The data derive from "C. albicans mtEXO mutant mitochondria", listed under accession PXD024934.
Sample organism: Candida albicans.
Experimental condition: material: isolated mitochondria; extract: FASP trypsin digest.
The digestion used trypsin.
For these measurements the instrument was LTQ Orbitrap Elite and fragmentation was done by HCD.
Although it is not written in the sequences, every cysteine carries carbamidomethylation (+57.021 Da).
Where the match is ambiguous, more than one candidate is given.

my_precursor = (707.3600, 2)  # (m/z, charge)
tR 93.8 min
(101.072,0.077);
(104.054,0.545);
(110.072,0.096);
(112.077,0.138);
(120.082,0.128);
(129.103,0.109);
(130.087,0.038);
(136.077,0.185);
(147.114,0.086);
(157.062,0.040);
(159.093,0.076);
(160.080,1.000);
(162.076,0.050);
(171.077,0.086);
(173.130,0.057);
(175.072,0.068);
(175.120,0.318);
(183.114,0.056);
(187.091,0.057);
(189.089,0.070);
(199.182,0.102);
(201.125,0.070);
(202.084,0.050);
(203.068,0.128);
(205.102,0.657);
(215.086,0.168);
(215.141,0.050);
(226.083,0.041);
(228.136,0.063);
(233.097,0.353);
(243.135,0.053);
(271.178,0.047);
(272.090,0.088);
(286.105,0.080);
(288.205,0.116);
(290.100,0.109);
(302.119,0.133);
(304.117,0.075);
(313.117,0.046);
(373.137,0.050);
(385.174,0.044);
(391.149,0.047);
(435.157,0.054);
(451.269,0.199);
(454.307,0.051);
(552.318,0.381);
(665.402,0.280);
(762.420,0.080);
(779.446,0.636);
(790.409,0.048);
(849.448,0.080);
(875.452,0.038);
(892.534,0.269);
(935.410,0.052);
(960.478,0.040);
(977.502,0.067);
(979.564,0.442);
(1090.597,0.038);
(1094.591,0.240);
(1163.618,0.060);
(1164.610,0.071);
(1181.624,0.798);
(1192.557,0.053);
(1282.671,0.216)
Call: MTSDSLNLTYLR
Probability correct: 99%
Modified residues: none | Molecular formula: C60H100N16O21S | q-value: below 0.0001 | Source protein: Ubiquinone biosynthesis protein COQ4, mitochondrial (COQ4, Q5AI44) | Observed mass: 1412.705 Da | Stretches of unproven order: none
Assignments: y10 at 1181.62, a2 at 205.10, y6 at 779.45, M immonium at 104.05, y8 at 979.56, y4 at 552.32, b2 at 233.10, y1 at 175.12, y5 at 665.40, y7 at 892.53, y9 at 1094.59, y11 at 1282.67, y3 at 451.27, Y immonium at 136.08, b2-H2O at 215.09, b3-H2O at 302.12, int(SD) at 203.07, y2 at 288.21, int(SDS) at 290.10, int(SDS-H2O) at 272.09, int(TS-H2O) at 171.08, int(TSD-H2O) at 286.11, y6-NH3 at 762.42, int(TSD) at 304.12, int(TS) at 189.09, int(SL) at 201.13, int(SD-CO) at 175.07, int(LN) at 228.14, y10-H2O at 1163.62, int(SL-CO) at 173.13, int(SL-H2O) at 183.11, b4 at 435.16, int(LT) at 215.14, y2-NH3 at 271.18, int(TSDS) at 391.15